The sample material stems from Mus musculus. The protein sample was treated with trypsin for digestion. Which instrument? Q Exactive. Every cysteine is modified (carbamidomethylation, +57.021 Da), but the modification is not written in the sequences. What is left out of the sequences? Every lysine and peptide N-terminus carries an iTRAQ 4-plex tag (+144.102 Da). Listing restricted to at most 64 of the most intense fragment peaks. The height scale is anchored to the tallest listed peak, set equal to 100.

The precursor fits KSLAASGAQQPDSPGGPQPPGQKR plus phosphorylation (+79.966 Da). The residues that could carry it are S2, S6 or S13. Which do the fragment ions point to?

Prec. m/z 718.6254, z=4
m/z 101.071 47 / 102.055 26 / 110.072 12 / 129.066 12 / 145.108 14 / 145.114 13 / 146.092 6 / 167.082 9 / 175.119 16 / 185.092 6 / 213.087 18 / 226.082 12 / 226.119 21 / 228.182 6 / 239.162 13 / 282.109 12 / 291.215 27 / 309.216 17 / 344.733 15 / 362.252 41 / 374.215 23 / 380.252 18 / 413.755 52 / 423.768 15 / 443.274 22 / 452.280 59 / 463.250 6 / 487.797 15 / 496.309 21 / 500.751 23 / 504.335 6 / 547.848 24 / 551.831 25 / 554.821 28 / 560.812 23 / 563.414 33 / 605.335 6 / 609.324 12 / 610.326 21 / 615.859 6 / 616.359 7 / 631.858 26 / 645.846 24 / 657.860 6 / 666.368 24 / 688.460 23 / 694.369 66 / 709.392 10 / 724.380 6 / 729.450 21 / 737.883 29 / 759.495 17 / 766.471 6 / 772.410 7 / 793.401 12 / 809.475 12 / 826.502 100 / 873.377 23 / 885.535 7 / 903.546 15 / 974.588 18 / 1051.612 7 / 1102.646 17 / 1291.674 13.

site: S13 | peptide: KSLAASGAQQPDS[+79.9663]PGGPQPPGQKR. A modification at S13 accounts for b7++ at 452.280, b9++ at 551.831 and b8 at 974.588, whereas one at S6 does not. What is seen for b7++ at 452.280, b9++ at 551.831 and b4 at 688.460 fits S13 and does not fit S2.

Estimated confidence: very strong, 99%
Peaks accounted for: {"101.071": "immonium Q", "129.066": "GA internal", "145.108": "intact tag", "175.119": "y1", "185.092": "PD-CO internal", "213.087": "PD internal", "226.119": "QP internal", "309.216": "b3++", "344.733": "b4++", "380.252": "b5++", "413.755": "y6++", "423.768": "b6++", "443.274": "b7-H2O++", "452.280": "b7++", "487.797": "b8++", "504.335": "b2", "551.831": "b9++", "554.821": "y9++", "615.859": "b10++", "616.359": "b10++ isotope", "631.858": "y11++", "666.368": "y12-H3PO4++", "688.460": "b4", "729.450": "y5", "759.495": "b5", "772.410": "y14-H3PO4++", "809.475": "y6-NH3", "826.502": "y6", "885.535": "b7-H2O", "903.546": "b7", "974.588": "b8", "1051.612": "y8", "1102.646": "b9"}